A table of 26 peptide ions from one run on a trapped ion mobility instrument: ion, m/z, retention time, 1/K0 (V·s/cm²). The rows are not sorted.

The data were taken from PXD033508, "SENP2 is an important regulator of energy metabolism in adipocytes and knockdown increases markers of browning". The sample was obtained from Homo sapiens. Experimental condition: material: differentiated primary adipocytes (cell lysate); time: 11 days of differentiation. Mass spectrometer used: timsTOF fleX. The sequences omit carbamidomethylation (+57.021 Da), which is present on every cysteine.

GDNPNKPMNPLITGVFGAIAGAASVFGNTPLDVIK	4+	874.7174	80.9	1.095
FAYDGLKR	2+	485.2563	11.6	0.827
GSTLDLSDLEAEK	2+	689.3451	37.2	0.949
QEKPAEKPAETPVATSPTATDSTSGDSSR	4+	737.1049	5.8	0.867
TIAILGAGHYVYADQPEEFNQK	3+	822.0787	43.8	1.012
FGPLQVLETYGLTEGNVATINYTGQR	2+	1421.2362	79.5	1.329
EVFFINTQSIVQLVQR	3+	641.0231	78.9	0.872
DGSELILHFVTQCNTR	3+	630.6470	57.1	0.847
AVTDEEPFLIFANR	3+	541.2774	64.2	0.809
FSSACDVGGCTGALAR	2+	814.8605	17.9	1.013
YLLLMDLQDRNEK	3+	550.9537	46.5	0.800
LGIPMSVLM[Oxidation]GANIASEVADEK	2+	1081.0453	69.6	1.203
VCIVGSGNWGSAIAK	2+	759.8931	38.6	0.991
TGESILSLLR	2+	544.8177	60.6	0.842
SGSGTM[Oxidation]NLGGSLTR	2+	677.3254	8.8	0.928
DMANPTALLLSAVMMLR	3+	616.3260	81.7	0.934
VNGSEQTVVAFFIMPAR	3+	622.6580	72.3	0.890
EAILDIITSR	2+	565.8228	54.2	0.847
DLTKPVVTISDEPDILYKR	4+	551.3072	41.0	0.849
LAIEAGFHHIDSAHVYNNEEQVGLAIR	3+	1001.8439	39.2	1.051
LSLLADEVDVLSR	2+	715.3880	60.9	0.987
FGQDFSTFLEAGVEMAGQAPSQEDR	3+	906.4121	78.7	1.081
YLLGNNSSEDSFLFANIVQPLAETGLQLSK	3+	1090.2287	80.3	1.103
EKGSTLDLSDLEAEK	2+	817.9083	30.6	1.041
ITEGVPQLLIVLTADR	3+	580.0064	79.5	0.867
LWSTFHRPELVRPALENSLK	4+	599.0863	36.7	0.927